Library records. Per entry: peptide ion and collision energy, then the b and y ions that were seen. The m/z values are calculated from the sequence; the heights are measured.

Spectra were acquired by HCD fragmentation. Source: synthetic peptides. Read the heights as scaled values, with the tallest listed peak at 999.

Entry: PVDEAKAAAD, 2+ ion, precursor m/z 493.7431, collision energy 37
134.045;395 <y1>
197.128;999 <b2>
205.082;531 <y2>
276.119;67 <y3>
312.155;724 <b3>
320.669;20 <b6++>
356.187;200 <b7++>
391.706;167 <b8++>
427.224;26 <b9++>
441.198;388 <b4>
445.217;39 <y9++>
475.251;500 <y5>
512.235;340 <b5>
546.288;345 <y6>
640.330;166 <b6>
675.331;181 <y7>
711.367;140 <b7>
782.404;74 <b8>
790.358;517 <y8>
889.426;235 <y9>

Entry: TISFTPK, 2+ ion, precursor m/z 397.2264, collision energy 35
147.113;122 <y1>
215.139;120 <b2>
244.166;999 <y2>
302.171;6 <b3>
345.213;175 <y3>
492.282;26 <y4>
579.314;574 <y5>
692.398;38 <y6>

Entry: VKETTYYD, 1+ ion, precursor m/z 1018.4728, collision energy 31
228.171;901 <b2>
297.108;755 <y2>
357.213;999 <b3>
458.261;671 <b4>
559.309;402 <b5>
722.372;891 <b6>
885.435;558 <b7>

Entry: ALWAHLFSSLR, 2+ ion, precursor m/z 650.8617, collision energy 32
175.119;181 <y1>
185.128;127 <b2>
288.203;34 <y2>
371.208;369 <b3>
375.235;62 <y3>
430.243;751 <y7++>
442.245;150 <b4>
462.267;207 <y4>
465.761;296 <y8++>
558.801;571 <y9++>
579.304;182 <b5>
609.336;831 <y5>
615.343;150 <y10++>
692.388;130 <b6>
722.420;902 <y6>
839.456;33 <b7>
859.478;999 <y7>
926.488;9 <b8>
930.516;743 <y8>
1013.520;11 <b9>
1116.595;349 <y9>

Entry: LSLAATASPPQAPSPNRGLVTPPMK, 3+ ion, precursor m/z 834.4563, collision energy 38
147.113;99 <y1>
201.123;294 <b2>
278.153;90 <y2>
314.207;69 <b3>
375.206;311 <y3>
385.245;50 <b4>
472.259;999 <y4>
573.307;103 <y5>
628.366;15 <b7>
697.385;24 <y13++>
732.903;27 <y14++>
796.932;15 <y15++>
842.480;17 <y8>
845.459;96 <y16++>
893.985;205 <y17++>
937.501;41 <y18++>
1023.544;15 <y20++>
1209.677;29 <y11>
1393.762;201 <y13>
1464.799;61 <y14>
1592.858;18 <y15>
1689.911;65 <y16>
1786.963;22 <y17>

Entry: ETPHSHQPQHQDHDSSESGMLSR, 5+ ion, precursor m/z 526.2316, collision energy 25
175.119;44 <y1>
188.121;120 <y3++>
231.098;33 <b2>
253.641;94 <y4++>
262.151;428 <y2>
282.152;37 <y5++>
325.668;63 <y6++>
345.154;3 <b6++>
375.235;999 <y3>
390.189;3 <y7++>
409.183;13 <b7++>
465.209;5 <b4>
477.221;3 <y9++>
506.276;195 <y4>
521.739;15 <b9++>
558.905;5 <b14+++>
563.297;179 <y5>
587.916;18 <b15+++>
590.268;6 <b10++>
604.264;13 <y16+++>
616.926;34 <b16+++>
650.329;86 <y6>
659.941;125 <b17+++>
688.951;57 <b18+++>
692.636;22 <y18+++>
707.958;207 <b19+++>
751.638;11 <b20+++>
780.340;7 <b13++>
817.359;7 <b7>
837.854;7 <b14++>
881.370;5 <b15++>
989.407;6 <b17++>
1061.434;36 <b19++>

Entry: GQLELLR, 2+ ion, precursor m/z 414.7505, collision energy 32
175.119;294 <y1>
186.087;498 <b2>
288.203;148 <y2>
299.171;35 <b3>
401.287;353 <y3>
530.330;593 <y4>
643.414;999 <y5>

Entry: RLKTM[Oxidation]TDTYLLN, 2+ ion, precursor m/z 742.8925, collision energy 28
133.061;197 <y1>
246.145;370 <y2>
270.192;59 <b2>
359.229;61 <y3>
398.287;43 <b3>
431.726;40 <b7++>
482.250;30 <b8++>
499.335;19 <b4>
522.292;22 <y4>
563.782;381 <b9++>
620.324;999 <b10++>
623.340;20 <y5>
646.370;47 <b5>
676.866;461 <b11++>
747.418;32 <b6>
862.445;108 <b7>
963.493;48 <b8>
1126.556;150 <b9>
1239.640;286 <b10>
1352.724;47 <b11>